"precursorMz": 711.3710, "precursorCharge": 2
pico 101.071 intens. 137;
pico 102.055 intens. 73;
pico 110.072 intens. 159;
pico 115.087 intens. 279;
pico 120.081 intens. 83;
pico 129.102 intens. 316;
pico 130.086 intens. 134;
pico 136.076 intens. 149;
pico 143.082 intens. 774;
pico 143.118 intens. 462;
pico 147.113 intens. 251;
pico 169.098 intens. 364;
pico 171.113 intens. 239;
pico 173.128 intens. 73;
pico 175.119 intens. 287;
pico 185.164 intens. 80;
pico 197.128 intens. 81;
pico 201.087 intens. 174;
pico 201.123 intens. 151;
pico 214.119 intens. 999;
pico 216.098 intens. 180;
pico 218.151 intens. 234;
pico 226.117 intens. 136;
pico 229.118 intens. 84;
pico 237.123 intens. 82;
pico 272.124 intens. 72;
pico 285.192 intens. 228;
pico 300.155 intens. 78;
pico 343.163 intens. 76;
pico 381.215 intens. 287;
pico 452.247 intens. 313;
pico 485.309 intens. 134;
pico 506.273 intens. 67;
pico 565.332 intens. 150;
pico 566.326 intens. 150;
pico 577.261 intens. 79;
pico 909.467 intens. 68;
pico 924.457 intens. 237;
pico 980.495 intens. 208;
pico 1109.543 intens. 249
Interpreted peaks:
y1+ +K: 147.113
y2+ +A: 218.151
y3+ +Y: 381.215
y4+ +A: 452.247
y5+ +L: 565.332
y8+ +ESQ: 909.467
y9+ +A: 980.495
y10+ +E: 1109.543
b2+ +AA: 143.082
b3+ +A: 214.119
y1-H2O+: 129.102
y1-NH3+: 130.086
y2-NH3+: 201.123
a2+: 115.087
internal AV-CO: 143.118
internal AV: 171.113
internal EA: 201.087
internal SQ: 216.098
internal VE: 229.118
internal AVE: 300.155
imm Q: 101.071
imm E: 102.055
imm Y: 136.076
Call: AAAVEAESQLAYAK - confident, 99%
Elemental formula: C62H100N16O22 | Theoretical neutral mass: 1420.7198 Da | Mass error: +5.4 ppm | Explained intensity: 71% | Backbone bonds with an ion: 10 of 13 | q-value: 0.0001 | Order not shown by the fragments: E7-Q9

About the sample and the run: Organism(s): Neurospora crassa. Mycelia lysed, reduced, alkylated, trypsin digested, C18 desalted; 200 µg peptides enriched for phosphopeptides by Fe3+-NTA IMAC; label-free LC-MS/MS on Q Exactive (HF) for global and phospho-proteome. Experimental condition: strain: FGSC 2489; genotype: wild type; medium: Vogel's salts, pre-grown on 2% sucrose; treatment: D-galacturonic acid + L-rhamnose; dose: 1 mM each; time: 2 minute. Protein cleavage by trypsin.